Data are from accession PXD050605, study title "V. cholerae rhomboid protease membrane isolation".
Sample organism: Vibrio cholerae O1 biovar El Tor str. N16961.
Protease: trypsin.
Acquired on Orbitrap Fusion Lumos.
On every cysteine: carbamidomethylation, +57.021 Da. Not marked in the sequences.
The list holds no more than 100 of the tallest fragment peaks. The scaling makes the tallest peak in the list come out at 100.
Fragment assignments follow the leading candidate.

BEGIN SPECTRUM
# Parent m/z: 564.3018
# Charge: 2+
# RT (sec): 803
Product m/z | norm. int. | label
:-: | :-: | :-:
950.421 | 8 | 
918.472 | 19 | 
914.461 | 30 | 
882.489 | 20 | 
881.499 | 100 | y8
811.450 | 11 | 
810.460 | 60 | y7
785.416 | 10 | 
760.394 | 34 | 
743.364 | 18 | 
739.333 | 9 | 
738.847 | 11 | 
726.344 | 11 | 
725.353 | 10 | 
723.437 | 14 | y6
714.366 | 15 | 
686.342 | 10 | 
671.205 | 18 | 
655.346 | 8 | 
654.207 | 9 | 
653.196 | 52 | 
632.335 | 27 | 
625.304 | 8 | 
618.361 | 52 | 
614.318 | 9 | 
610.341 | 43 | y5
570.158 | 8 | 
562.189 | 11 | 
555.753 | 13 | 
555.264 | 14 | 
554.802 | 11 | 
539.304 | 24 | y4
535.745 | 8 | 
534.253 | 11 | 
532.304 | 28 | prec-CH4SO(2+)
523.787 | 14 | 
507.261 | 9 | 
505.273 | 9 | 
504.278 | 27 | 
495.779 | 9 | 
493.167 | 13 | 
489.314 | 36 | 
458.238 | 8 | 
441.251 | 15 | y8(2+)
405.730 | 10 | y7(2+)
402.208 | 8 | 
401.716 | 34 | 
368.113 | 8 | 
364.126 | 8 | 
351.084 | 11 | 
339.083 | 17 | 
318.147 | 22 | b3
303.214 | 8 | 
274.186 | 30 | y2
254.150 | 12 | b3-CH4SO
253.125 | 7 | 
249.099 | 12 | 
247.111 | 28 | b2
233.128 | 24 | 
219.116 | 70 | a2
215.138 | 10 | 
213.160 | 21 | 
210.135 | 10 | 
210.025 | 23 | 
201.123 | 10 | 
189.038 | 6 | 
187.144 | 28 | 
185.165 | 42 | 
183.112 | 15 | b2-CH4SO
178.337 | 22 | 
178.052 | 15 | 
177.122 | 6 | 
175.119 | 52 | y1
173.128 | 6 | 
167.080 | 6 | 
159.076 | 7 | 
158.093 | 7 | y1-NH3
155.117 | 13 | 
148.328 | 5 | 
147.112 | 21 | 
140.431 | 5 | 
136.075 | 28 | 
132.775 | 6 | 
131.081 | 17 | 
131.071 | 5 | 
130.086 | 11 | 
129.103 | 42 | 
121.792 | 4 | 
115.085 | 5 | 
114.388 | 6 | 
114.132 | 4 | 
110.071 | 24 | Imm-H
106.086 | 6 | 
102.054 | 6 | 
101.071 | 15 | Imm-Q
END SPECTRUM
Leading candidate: M[Oxidation]VASLAHQVR, probability 99%
Monoisotopic mass: 1126.5917 Da
Mass error: -2.4 ppm
Matched intensity: 33%
Organism: Vibrio cholerae
Order not shown by the fragments: M1-V2, H7-Q8